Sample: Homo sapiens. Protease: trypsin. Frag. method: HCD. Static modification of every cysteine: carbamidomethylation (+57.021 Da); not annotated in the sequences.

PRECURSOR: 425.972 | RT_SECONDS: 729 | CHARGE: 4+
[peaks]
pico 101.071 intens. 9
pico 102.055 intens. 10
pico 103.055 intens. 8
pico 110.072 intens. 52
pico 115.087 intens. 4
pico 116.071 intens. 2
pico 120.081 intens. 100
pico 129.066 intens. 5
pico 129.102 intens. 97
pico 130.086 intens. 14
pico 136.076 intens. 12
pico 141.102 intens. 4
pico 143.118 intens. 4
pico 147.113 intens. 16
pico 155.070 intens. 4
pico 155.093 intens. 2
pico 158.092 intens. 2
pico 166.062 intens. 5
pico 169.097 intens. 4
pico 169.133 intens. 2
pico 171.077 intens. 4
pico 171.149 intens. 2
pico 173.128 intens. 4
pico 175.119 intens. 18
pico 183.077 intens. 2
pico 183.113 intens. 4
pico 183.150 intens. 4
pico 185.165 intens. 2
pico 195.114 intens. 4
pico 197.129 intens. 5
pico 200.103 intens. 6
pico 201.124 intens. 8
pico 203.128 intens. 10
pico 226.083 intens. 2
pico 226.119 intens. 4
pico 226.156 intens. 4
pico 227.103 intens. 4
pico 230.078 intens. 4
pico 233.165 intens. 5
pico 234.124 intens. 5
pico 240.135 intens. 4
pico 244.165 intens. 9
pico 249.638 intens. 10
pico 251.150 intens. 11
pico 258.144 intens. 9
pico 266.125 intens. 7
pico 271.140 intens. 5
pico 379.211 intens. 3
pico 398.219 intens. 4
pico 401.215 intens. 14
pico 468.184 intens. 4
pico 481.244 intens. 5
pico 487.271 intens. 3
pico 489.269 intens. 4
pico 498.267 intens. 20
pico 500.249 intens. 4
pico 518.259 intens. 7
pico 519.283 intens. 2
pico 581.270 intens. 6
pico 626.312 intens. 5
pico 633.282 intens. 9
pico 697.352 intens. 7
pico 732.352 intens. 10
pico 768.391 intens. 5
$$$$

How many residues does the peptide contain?
14 residues.

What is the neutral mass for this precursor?
Computed: 1699.859 Da. Method: (m/z − 1.00728) × 4.

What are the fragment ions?
y1 (147.113); y3²⁺ (195.114); y4 (518.259); y5 (633.282); y6 (732.352); y8²⁺ (487.271); b3 (398.219); y1-H2O (129.102); y1-NH3 (130.086); y2-NH3 (258.144); y4-H2O (500.249); y13-H2O²⁺ (768.391); a2 (233.165); internal IHQ (379.211); internal HQSD (468.184); imm(Q) (101.071); imm(E) (102.055); imm(H) (110.072); imm(F) (120.081)

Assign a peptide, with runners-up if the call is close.
* FIHQSDLKVDENQK [secure, 99%]

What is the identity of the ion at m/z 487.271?
The signal at m/z 487.271 is annotated y8²⁺: the last 8 residues (LKVDENQK), charge 2+.